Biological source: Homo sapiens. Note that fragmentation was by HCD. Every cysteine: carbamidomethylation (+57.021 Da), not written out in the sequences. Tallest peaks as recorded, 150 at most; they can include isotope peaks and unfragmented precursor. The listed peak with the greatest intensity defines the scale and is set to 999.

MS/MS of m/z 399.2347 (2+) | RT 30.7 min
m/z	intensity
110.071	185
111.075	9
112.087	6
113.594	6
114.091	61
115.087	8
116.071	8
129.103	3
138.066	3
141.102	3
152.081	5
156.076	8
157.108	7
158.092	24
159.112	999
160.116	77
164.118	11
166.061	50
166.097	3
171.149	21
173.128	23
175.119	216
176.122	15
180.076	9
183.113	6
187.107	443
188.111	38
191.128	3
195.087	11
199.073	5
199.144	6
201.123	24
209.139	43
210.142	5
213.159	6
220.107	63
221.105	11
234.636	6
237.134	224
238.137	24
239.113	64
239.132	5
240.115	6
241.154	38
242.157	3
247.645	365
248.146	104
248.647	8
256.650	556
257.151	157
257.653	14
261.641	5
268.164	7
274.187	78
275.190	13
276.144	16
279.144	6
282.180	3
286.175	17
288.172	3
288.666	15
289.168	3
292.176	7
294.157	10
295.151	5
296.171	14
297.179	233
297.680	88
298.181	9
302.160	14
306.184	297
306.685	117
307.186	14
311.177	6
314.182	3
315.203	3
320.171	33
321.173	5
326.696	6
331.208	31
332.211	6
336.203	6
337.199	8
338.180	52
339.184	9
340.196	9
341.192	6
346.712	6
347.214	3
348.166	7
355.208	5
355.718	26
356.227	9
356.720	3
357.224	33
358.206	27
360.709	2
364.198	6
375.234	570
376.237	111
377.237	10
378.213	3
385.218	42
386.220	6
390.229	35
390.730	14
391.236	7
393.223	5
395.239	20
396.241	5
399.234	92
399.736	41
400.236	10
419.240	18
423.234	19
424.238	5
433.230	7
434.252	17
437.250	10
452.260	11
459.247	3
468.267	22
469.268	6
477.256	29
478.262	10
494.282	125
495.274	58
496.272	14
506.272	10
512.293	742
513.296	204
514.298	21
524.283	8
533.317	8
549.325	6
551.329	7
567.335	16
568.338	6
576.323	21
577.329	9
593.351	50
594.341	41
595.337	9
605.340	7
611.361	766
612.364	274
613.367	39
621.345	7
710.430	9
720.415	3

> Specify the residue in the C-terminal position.
Arginine (R).

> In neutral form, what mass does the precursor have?
The m/z less the proton mass (1.00728), all multiplied by 2, is 796.455 Da.

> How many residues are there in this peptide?
Number of residues: 7.

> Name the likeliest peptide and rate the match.
SVVHTVR (prob. 0.99)

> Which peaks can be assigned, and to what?
Imm-H 110.071, Imm-H isotope 111.075, Imm-R-NH3 112.087, y1-H2O 157.108, y1-NH3 158.092, a2 159.112, a2 isotope 160.116, internal-VV-CO 171.149, internal-TV-CO 173.128, y1 175.119, y1 isotope 176.122, internal-TV-H2O 183.113, b2 187.107, b2 isotope 188.111, internal-VV 199.144, internal-TV 201.123, internal-VH-CO 209.139, internal-VH-CO isotope 210.142, internal-VH 237.134, internal-VH isotope 238.137, internal-HT 239.113, internal-HT isotope 240.115, y4-H2O 2+ 247.645, y4-H2O 2+ isotope 248.146, y4-H2O 2+ 2nd isotope 248.647, y4 2+ 256.650, y4 2+ isotope 257.151, y4 2+ 2nd isotope 257.653, b3-H2O 268.164, y2 274.187, y2 isotope 275.190, b3 286.175, y5-H2O 2+ 297.179, y5-H2O 2+ isotope 297.680, y5-H2O 2+ 2nd isotope 298.181, y5 2+ 306.184, y5 2+ isotope 306.685, y5 2+ 2nd isotope 307.186, internal-VHT-H2O 320.171, internal-VHT-H2O isotope 321.173, internal-VVH 336.203, internal-VHT 338.180, internal-VHT isotope 339.184, y6-H2O 2+ 346.712, y6-H2O 2+ isotope 347.214, y6 2+ 355.718, y3-H2O 357.224, y3-NH3 358.206, y3 375.234, y3 isotope 376.237, y3 2nd isotope 377.237, parent-H2O 2+ 390.229, parent-H2O 2+ isotope 390.730, parent-H2O 2+ 2nd isotope 391.236, a4 395.239, a4 isotope 396.241, parent 2+ 399.234, parent 2+ isotope 399.736, parent 2+ 2nd isotope 400.236, b4 423.234, b4 isotope 424.238, internal-VVHT 437.250, y4-H2O 494.282, b5-H2O 506.272, y4 512.293, y4 isotope 513.296, y4 2nd isotope 514.298, b5 524.283, y5-H2O 593.351, b6-H2O 605.340, y5 611.361, y5 isotope 612.364, y5 2nd isotope 613.367, y6 710.430